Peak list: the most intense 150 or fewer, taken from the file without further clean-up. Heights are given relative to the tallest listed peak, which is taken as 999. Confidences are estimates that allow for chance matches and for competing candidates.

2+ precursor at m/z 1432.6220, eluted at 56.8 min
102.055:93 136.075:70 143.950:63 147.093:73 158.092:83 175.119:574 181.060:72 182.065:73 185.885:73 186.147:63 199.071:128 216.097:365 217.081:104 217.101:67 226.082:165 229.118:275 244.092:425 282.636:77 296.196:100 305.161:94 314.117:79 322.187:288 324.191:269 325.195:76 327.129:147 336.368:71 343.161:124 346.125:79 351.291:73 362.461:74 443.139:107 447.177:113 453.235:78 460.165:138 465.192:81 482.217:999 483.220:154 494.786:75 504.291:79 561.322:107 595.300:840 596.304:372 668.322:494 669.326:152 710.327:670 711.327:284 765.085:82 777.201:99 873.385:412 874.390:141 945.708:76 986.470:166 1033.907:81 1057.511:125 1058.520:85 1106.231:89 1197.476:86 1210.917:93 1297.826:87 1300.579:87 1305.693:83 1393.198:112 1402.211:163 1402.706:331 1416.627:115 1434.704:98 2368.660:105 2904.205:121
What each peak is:
175.119	y(1) +R
322.187	y(2) +F
482.217	y(3) +C(+57.02)
595.300	y(4) +I
710.327	y(5) +D
873.385	y(6) +Y
986.470	y(7) +L
1057.511	y(8) +A
324.191	b(3) +(-17.03)-QLV
453.235	b(4) +E
668.322	b(6) +NT
158.092	y(1)-NH3
305.161	y(2)-NH3
465.192	y(3)-NH3
296.196	a(3)
199.071	int(TD-H2O)
216.097	int(NT)
217.081	int(TD)
226.082	int(EN-H2O)
229.118	int(VE)
244.092	int(EN)
343.161	int(VEN)
346.125	int(TDE)
460.165	int(ENTD)
102.055	imm. E
136.075	imm. Y
217.101	int(NT) isotope
325.195	b(3) isotope
483.220	y(3) isotope
596.304	y(4) isotope
669.326	b(6) isotope
711.327	y(5) isotope
874.390	y(6) isotope
1058.520	y(8) isotope
Match: (-17.03)-QLVENTDETYC(+57.02)IDNEALYDIC(+57.02)FR
Match probability: 0.99
Elemental formula: C123H182N30O45S2; Calculated monoisotopic mass: 2863.2317 Da; Share of listed intensity explained: 72%; Cleavages seen: 11 of 22; Precursor neutral mass: 2863.229 Da

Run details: Biological source: Homo sapiens. Fragmentation = HCD.